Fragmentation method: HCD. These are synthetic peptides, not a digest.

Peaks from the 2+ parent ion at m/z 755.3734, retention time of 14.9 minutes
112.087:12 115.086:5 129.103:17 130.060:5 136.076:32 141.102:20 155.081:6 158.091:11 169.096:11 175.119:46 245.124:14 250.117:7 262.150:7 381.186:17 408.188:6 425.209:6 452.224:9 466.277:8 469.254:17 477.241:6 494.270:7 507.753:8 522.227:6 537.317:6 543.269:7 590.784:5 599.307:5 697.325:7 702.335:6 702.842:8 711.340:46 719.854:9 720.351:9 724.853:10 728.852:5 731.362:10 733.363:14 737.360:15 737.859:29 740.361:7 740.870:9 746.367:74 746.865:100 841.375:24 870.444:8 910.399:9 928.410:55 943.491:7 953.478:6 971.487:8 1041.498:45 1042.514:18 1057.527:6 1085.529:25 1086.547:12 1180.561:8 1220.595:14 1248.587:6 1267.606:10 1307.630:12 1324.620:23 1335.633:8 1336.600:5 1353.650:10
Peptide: APGSRLSSGGTNYSR - firm, 99%
PTMs: none
Molecular formula: C61H100N22O23
Explained intensity: 75%
Residues whose order the peaks leave open: G3-S4, S8-G9
Labelled peaks:
Imm-R-NH3: 112.087
Imm-Y: 136.076
a2: 141.102
int. PG: 155.081
y1-NH3: 158.091
b2: 169.096
y1: 175.119
y2-NH3: 245.124
y2: 262.150
y3-NH3: 408.188
y3: 425.209
b5-NH3: 452.224
b5: 469.254
b11-H2O 2+: 477.241
y4-NH3: 522.227
b12 2+: 543.269
y11-NH3 2+: 590.784
y11 2+: 599.307
y6: 697.325
y14-NH3 2+: 711.340
y14 2+: 719.854
y14 2+ isotope: 720.351
p-H2O 2+: 746.367
p-NH3 2+: 746.865
y8: 841.375
b10: 870.444
y9-H2O: 910.399
y9: 928.410
a11: 943.491
b11-H2O: 953.478
b11: 971.487
y10: 1041.498
b12: 1085.529
y11-NH3: 1180.561
a13: 1220.595
b13: 1248.587
y12-NH3: 1267.606
a14: 1307.630
y13-NH3: 1324.620
b14: 1335.633